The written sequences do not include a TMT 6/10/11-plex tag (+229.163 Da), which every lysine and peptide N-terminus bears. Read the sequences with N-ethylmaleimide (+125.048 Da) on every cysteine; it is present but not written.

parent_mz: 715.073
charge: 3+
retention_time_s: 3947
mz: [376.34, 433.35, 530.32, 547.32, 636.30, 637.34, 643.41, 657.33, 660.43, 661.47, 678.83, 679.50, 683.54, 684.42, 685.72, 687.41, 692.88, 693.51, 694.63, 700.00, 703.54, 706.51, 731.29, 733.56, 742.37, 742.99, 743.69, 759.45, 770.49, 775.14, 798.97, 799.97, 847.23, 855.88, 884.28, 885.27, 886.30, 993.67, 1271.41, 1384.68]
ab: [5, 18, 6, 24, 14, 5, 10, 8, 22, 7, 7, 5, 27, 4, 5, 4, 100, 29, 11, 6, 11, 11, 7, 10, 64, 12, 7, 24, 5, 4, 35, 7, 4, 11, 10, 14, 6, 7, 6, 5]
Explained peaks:
ion	m/z
y1 +K	376.34
y2 +G	433.35
y3 +N	547.32
y4 +L	660.43
y5 +V	759.45
b4	657.33
b9++	636.30
b10 +I	1384.68
b10++	692.88
b11++ +V	742.37
b12++ +L	798.97
b13++ +N	855.88
y3-NH3	530.32
y4-NH3	643.41
b11-H2O++	733.56
b14++ or y14-H2O++	884.28
y4 isotope	661.47
Best match: QSVLCGSQNIVLNGK [very strong, 99%]
Mods: only the fixed ones
Formula: C87[13C]8H161N23[15N]2O28S
From protein: Dynactin subunit 5 (Dctn5, Q9QZB9)
Residues: 25-39
Protein's organism: Mus musculus
Measured neutral mass: 2142.197 Da
Order not shown by the fragments: Q1-L4, C5-N9

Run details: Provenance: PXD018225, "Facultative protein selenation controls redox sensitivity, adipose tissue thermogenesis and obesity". The sample was obtained from Mus musculus. The digestion used trypsin. Instrument: LTQ Orbitrap Velos (fragmentation by CID). Fragment m/z values are accurate only to about 0.5.